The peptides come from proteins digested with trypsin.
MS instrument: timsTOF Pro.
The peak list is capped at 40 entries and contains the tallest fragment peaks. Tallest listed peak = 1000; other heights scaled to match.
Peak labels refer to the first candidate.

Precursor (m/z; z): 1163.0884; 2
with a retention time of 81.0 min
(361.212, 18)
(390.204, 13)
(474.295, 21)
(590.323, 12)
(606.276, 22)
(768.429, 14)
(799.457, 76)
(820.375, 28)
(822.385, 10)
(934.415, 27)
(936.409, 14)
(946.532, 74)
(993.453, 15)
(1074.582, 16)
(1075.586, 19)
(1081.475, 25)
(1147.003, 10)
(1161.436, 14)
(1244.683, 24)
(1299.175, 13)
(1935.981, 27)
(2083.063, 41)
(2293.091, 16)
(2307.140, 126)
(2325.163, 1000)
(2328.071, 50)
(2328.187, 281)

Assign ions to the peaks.
361.212 = y3 | 390.204 = b3 | 474.295 = y4 | 606.276 = b5 | 799.457 = y7 | 820.375 = b7 | 934.415 = b8 | 946.532 = y8 | 1074.582 = y9 | 1075.586 = y9 iso1 | 1081.475 = b9 | 1244.683 = y11 | 1935.981 = y17 | 2083.063 = y18 | 2325.163 = parent

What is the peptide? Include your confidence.
ELFTDVDNFGIQFPLDLDVK
Chance of being right: 99%

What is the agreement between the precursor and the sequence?
By calculation the m/z is 1163.0861, which means an error of +2.0 ppm.